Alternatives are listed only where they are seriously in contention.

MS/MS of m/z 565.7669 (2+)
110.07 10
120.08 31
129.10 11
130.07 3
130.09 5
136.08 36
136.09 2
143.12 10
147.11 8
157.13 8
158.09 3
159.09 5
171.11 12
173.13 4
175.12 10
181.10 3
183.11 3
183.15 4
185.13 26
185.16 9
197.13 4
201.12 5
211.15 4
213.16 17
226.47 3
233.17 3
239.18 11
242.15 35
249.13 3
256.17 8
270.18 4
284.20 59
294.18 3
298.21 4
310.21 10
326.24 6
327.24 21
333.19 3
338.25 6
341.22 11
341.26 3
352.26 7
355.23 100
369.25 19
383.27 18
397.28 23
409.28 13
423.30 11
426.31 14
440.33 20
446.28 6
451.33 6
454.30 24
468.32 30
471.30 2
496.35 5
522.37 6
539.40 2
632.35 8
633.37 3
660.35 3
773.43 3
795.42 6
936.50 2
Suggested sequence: DGYYWLTGR
Confidence: probable
PTMs: none; Chemical formula: C53H71N13O15; Error: -0.0 ppm; Intensity explained: 10%; Bond coverage: 5 of 8; Order taken from the database: D1-Y3, T7-G8
Fragment assignments: 136.08 is imm(Y), 175.12 is y1, 632.35 is y5, 446.28 is y4, 795.42 is y6, 159.09 is imm(W), 333.19 is y3, 158.09 is y1-17

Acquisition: Proteolysis: trypsin. Fragmentation = HCD.